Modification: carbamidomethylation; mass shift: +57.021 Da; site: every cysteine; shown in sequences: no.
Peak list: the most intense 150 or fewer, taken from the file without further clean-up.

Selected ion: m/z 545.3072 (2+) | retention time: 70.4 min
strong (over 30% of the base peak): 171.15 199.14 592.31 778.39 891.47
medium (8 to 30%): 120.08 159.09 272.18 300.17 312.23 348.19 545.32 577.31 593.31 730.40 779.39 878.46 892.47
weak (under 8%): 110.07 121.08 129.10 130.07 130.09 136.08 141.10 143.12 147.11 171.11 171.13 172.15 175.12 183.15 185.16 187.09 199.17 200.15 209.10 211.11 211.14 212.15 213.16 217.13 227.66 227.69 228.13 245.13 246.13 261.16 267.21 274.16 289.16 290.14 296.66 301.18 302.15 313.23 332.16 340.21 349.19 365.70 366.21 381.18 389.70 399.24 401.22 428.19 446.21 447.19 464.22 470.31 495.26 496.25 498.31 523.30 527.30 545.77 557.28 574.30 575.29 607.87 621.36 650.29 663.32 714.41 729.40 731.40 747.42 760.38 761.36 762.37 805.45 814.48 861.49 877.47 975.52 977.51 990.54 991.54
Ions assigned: 120.08 imm. F, 121.08 imm. F isotope, 129.10 y1-H2O, 130.09 y1-NH3, 147.11 y1, 159.09 imm. W, 171.15 a2, 172.15 a2 isotope, 185.16 int(VI-CO), 199.14 b2, 200.15 b2 isotope, 213.16 int(VI), 217.13 int(PF-CO), 245.13 int(PF), 261.16 y2, 272.18 int(IW-CO), 296.66 y5++, 300.17 int(IW), 301.18 int(IW) isotope, 312.23 b3, 313.23 b3 isotope, 332.16 int(PFS), 348.19 y3, 349.19 y3 isotope, 381.18 y6-NH3++, 389.70 y6++, 399.24 int(VIW), 495.26 y4, 496.25 y4 isotope, 498.31 b4, 574.30 y5-H2O, 575.29 y5-NH3, 592.31 y5, 593.31 y5 isotope, 760.38 y6-H2O, 761.36 y6-NH3, 762.37 y6-NH3 isotope, 778.39 y6, 779.39 y6 isotope, 891.47 y7, 892.47 y7 isotope, 990.54 y8, 991.54 y8 isotope
Rank 1: VVIWPFSNK [secure]
Modified residues: none
Chemical formula: C54H80N12O12
Calculated monoisotopic mass: 1088.6019 Da
Precursor mass error: -1.9 ppm
Matched intensity: 75%
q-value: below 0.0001

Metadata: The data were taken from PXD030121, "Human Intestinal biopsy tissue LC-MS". Organism of origin: Homo sapiens. Protein digestion was performed with trypsin. Instrument: Orbitrap Exploris 480; fragmentation: HCD.